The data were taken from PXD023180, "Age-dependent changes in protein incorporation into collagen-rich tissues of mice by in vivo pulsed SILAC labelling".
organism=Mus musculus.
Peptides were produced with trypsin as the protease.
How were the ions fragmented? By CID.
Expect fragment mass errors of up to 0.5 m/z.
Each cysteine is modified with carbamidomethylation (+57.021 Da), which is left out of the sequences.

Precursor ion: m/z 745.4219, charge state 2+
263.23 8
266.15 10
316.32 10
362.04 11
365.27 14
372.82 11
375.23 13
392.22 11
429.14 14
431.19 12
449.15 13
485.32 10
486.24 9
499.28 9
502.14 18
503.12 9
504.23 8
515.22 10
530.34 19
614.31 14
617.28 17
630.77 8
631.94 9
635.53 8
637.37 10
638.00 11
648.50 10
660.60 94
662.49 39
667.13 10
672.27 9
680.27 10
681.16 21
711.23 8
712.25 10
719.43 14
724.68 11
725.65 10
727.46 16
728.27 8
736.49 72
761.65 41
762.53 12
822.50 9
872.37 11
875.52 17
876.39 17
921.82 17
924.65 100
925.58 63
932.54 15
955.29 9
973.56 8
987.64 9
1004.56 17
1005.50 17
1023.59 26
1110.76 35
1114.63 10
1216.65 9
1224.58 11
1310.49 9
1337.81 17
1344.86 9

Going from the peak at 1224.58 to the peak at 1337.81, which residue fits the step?
A difference of 113.23 is observed; it matches leucine or isoleucine (L/I), residue mass 113.08.

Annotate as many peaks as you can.
266.15 -> y_2 +LK(+6.02), 365.27 -> y_3 +V, 499.28 -> y_4 +K(+6.02), 662.49 -> y_5 +Y, 761.65 -> y_6 +V, 924.65 -> y_7 +Y, 1023.59 -> y_8 +V, 1110.76 -> y_9 +S, 681.16 -> y_11++ +SY, 1224.58 -> b_10, 1337.81 -> b_11 +L, 362.04 -> b_3-H2O, 449.15 -> b_4-H2O, 711.23 -> b_6-H2O, 973.56 -> b_8-H2O, 660.60 -> b_11-H2O++, 736.49 -> p-H2O++, 762.53 -> y_6 isotope, 925.58 -> y_7 isotope

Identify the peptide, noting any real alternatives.
ESYSVYVYK(+6.02)VLK(+6.02) (0.99)

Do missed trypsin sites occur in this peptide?
Missed sites: 0.